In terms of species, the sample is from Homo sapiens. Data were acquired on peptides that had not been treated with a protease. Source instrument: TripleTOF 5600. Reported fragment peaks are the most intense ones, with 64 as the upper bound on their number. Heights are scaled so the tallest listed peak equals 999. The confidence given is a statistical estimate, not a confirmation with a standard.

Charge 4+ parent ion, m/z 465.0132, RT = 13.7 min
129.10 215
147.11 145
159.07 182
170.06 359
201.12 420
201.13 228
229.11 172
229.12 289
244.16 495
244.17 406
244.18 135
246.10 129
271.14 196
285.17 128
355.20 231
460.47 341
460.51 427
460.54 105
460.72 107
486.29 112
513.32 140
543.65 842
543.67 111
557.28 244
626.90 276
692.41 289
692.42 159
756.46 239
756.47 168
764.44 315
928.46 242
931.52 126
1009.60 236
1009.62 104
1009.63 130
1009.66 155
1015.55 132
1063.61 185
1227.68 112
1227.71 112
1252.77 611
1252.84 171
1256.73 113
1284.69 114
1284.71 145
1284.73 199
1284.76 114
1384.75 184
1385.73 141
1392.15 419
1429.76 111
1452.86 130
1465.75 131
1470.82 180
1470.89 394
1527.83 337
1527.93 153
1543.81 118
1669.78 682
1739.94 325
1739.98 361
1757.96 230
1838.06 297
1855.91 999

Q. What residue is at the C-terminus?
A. That is lysine (K).

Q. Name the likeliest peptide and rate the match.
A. VETGSMGARLVAAKLEPK
Estimated probability: 0.99

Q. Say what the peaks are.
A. 543.65 is y16 3+, 1252.77 is y12, 460.51 is precursor-H2O 4+, 201.12 is a2, 244.17 is y2, 1527.83 is y15, 1739.94 is y17-H2O, 764.44 is y15 2+, 692.41 is y13 2+, 229.12 is b2, 626.90 is y12 2+, 756.46 is y7, 355.20 is y3-H2O, 1757.96 is y17, 129.10 is y1-H2O, 1470.82 is y14, 147.11 is y1, 1452.86 is y14-H2O, 246.10 is TGS internal, 285.17 is GAR internal, 486.29 is y4

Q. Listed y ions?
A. y1, y2, y4, y7, y12, y13, y14, y15, y16 and y17.